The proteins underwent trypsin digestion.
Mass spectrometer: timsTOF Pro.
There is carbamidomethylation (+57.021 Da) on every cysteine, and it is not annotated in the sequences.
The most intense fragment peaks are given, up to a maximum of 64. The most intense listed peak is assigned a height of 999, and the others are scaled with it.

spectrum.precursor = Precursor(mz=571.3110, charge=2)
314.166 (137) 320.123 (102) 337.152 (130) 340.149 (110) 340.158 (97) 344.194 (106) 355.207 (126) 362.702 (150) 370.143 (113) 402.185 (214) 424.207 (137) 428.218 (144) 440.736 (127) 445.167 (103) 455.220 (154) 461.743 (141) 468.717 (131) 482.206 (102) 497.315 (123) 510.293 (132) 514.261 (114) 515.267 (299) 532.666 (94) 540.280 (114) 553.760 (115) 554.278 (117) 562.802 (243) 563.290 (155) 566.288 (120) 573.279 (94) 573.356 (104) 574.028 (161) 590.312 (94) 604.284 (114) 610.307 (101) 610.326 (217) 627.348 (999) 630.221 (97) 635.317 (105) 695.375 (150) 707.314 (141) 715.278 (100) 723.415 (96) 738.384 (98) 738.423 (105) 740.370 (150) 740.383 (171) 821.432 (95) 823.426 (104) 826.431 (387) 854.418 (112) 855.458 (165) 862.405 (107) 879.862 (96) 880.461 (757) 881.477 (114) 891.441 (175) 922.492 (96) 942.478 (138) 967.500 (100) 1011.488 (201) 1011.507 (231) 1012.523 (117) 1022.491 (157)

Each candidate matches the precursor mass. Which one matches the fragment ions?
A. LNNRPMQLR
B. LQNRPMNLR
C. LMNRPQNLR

C, sequence LMNRPQNLR.

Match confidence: 0.95
Identified fragments: 627.348 y5 | 515.267 b4 | 740.383 b6 | 854.418 b7 | 967.500 b8 | 610.326 y5-NH3 | 880.461 y7-NH3 | 440.736 y7-NH3(2+) | 1011.507 y8-NH3 | 340.158 internal PQN | 402.185 internal MNR